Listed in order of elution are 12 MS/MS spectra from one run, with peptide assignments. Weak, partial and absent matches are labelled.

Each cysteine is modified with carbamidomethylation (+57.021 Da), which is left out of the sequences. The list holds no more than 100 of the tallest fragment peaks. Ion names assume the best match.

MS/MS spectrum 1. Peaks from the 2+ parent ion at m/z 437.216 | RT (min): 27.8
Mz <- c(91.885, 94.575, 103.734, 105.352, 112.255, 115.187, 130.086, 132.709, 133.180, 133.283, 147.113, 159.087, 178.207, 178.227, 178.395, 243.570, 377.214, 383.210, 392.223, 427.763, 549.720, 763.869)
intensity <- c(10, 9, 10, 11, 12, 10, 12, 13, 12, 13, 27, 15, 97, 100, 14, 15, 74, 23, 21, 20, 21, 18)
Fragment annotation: none
Assignment: unidentified

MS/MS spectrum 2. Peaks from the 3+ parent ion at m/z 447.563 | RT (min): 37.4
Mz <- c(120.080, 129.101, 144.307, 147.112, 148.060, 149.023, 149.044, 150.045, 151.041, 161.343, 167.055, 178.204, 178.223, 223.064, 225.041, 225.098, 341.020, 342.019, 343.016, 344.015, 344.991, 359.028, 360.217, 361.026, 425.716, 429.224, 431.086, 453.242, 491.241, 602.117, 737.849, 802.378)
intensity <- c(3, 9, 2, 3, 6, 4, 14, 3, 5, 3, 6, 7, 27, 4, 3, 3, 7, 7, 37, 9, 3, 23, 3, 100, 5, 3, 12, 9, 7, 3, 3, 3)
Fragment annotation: y1 (148.060) | y3 (360.217) | b6^2 (425.716) | b7^2 (491.241)
Assignment: RHQK[GG]GEMVLE (0.40)

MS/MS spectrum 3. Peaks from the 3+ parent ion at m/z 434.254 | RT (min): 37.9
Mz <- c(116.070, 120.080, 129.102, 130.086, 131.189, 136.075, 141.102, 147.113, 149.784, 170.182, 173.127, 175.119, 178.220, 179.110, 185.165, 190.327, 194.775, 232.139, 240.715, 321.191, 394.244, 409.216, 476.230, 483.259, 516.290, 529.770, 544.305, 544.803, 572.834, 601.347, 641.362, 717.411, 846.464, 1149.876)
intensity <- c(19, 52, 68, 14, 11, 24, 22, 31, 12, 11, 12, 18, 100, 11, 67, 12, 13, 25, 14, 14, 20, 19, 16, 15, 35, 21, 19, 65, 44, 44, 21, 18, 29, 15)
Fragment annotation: y1 (147.113) | y4 (476.230) | y6 (717.411) | y7 (846.464) | y8^2 (544.803) | y9^2 (601.347) | y1-18 (129.102) | y1-17 (130.086) | a2 (185.165)
Assignment: VLK[GG]EKIEAEK (0.95)
Elemental formula: C57H101N15O19; Explained intensity: 38%

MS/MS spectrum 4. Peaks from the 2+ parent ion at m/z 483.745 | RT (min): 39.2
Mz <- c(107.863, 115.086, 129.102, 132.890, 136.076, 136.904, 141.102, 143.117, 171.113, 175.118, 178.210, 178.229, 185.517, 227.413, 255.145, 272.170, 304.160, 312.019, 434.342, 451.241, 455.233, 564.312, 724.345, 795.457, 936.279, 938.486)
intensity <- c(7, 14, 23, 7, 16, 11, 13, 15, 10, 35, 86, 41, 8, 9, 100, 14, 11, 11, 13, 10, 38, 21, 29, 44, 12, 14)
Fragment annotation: none
Assignment: unknown

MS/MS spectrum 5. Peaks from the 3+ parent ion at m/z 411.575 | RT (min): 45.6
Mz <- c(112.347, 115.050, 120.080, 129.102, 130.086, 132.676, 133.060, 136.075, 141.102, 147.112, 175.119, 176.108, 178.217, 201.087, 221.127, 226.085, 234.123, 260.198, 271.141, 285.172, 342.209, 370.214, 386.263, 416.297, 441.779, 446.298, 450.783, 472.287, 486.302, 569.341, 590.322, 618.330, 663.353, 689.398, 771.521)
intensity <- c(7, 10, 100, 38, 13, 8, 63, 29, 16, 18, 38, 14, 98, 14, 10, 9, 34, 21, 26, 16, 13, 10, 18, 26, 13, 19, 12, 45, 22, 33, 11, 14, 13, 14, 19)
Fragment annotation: y1 (175.119) | y3 (416.297) | y5 (771.521) | y5^2 (386.263) | y6^2 (450.783) | y7^2 (486.302) | y6-18^2 (441.779) | a2 (234.123) | F immonium (120.080)
Assignment: NFAELK[GG]IKR (0.80)

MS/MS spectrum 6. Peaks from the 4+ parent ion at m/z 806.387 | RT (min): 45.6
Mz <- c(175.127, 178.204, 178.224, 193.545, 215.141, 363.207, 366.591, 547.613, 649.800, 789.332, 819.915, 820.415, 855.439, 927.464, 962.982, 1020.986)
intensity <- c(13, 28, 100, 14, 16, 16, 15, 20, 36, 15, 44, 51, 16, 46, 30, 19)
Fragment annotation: none
Assignment: none found

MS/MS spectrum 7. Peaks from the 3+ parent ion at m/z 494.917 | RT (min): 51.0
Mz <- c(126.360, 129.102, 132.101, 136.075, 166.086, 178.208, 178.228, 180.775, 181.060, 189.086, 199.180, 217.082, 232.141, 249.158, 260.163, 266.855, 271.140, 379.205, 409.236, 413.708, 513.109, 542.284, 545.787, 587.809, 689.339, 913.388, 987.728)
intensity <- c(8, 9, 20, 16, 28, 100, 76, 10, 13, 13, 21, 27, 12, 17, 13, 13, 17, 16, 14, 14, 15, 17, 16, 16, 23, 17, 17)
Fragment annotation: none
Assignment: no reliable match

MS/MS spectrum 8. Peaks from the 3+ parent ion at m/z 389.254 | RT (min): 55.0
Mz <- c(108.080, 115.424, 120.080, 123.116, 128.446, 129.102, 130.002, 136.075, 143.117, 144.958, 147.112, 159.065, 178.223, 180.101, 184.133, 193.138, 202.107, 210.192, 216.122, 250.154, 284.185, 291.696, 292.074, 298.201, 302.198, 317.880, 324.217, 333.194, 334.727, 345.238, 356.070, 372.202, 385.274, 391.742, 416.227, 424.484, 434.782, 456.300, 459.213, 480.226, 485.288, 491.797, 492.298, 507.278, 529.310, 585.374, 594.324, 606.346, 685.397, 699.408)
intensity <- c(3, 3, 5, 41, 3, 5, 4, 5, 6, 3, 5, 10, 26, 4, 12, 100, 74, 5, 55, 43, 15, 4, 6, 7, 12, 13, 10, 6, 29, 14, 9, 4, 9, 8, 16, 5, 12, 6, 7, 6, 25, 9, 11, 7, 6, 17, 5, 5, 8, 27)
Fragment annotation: none
Assignment: none found

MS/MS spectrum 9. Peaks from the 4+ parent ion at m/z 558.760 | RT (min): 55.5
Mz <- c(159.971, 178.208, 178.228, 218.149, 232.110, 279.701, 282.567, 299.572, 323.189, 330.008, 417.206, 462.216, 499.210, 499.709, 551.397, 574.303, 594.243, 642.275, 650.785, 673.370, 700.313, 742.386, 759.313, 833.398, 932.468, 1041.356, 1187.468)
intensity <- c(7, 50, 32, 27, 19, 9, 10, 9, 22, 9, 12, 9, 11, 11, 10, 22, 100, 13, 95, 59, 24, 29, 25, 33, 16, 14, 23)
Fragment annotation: none
Assignment: no reliable match

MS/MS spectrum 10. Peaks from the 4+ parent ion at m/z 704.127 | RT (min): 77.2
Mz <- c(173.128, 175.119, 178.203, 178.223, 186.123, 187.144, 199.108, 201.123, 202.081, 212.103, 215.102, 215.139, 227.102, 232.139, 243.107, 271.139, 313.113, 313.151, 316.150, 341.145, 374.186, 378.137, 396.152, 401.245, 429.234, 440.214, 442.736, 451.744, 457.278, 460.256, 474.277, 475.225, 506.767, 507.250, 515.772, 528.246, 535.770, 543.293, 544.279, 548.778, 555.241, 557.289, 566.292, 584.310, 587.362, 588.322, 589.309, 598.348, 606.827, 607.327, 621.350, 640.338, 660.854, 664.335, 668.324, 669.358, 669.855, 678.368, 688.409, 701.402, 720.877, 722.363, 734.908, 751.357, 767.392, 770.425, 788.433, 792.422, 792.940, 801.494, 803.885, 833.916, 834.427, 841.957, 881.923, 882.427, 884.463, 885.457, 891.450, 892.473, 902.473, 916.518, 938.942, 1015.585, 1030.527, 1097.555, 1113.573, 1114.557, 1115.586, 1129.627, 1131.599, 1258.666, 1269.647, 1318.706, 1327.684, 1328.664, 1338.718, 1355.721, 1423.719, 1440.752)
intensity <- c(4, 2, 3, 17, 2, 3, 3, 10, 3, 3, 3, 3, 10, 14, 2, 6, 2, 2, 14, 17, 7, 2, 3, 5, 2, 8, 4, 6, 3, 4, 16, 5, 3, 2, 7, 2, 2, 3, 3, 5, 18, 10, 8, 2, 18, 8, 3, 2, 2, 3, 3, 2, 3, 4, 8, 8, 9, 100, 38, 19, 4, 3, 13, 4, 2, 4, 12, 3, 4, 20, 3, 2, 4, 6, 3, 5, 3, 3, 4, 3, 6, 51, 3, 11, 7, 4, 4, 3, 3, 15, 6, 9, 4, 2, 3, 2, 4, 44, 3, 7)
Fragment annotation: none
Assignment: none found

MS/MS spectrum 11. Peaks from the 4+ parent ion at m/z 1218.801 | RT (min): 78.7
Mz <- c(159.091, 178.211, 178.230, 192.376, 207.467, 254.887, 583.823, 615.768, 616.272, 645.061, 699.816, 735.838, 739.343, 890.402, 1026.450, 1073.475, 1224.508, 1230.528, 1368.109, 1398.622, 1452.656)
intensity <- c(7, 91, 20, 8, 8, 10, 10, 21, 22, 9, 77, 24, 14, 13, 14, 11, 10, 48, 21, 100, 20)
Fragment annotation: none
Assignment: no peptide assigned

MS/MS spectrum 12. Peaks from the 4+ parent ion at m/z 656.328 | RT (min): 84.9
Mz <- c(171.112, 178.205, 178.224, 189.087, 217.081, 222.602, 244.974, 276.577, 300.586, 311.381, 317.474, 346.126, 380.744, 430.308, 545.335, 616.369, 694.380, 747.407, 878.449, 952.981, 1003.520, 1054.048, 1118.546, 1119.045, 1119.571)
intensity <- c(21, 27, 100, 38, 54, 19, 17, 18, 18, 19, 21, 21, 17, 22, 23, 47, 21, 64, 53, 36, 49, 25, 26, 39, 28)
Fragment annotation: none
Assignment: no reliable match

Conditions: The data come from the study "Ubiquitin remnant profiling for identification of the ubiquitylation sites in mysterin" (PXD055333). In terms of species, the sample is from Homo sapiens. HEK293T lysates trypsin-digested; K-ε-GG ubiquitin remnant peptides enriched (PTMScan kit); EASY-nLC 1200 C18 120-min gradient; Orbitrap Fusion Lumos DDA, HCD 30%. Recorded for this sample: strain: HEK293T; material: cells; extract: K-ε-GG ubiquitin remnant peptide enrichment. Peptides were generated by digestion with trypsin. Data were collected with HCD fragmentation on Orbitrap Fusion Lumos.